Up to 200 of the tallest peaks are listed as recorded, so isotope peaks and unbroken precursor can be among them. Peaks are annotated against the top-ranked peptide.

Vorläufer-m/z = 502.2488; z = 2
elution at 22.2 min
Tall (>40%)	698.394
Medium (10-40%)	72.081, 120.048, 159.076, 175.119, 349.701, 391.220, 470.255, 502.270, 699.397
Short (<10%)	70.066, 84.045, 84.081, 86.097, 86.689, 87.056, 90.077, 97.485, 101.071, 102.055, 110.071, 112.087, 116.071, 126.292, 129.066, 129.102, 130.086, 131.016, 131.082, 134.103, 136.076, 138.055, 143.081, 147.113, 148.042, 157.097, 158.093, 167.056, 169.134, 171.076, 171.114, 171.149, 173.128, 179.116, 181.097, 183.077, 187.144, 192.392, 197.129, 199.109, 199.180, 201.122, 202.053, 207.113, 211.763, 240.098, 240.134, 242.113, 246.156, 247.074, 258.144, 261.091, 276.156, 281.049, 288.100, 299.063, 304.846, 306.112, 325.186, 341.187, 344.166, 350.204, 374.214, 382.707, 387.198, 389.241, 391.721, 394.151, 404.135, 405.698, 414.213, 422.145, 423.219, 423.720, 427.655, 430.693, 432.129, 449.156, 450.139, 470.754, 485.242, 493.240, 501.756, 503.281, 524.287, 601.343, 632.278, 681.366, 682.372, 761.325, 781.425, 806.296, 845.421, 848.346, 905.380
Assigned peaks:
mz,ion
175.119,y_1
246.156,y_2
374.214,y_3
601.343,y_5
698.394,y_6
349.701,y_6++
423.219,y_7++
159.076,b_2
306.112,b_3
158.093,y_1-NH3
485.242,y_4-NH3
681.366,y_6-NH3
341.187,y_6-NH3++
391.220,y_7-CH4SO++
242.113,b_3-CH4SO
288.100,b_3-H2O
131.082,a_2
470.255,parent-CH4SO++
169.134,internal PV-CO
197.129,internal PV
325.186,internal PVQ
344.166,internal M(+15.99)PV
70.066,immonium P
72.081,immonium V
84.045,immonium Q-NH3
101.071,immonium Q
112.087,immonium R-NH3
350.204,y_6++ M+1
391.721,y_7-CH4SO++ M+1
423.720,y_7++ M+1
470.754,parent-CH4SO++ M+1
682.372,y_6-NH3 M+1
699.397,y_6 M+1
Shortlist:
1. SAM(+15.99)PVQQAR (90%)
Molecular formula: C40H70N14O14S | Backbone bonds with an ion: 6 of 8 | Protein's organism: Mus musculus | Measured neutral mass: 1002.483 Da | Order not shown by the fragments: S1-A2, V5-Q6

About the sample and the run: Organism of origin: Mus musculus. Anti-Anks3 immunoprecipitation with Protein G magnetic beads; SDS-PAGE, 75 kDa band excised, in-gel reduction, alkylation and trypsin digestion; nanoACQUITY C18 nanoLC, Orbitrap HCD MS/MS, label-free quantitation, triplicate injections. Experimental condition: strain: Pkd1 flox/flox; Pax8rtTA; TetOCre; material: primary kidney cell culture; extract: anti-Anks3 immunoprecipitate, 75 kDa gel band. The proteins had been digested by trypsin. MS used: Q Exactive Plus.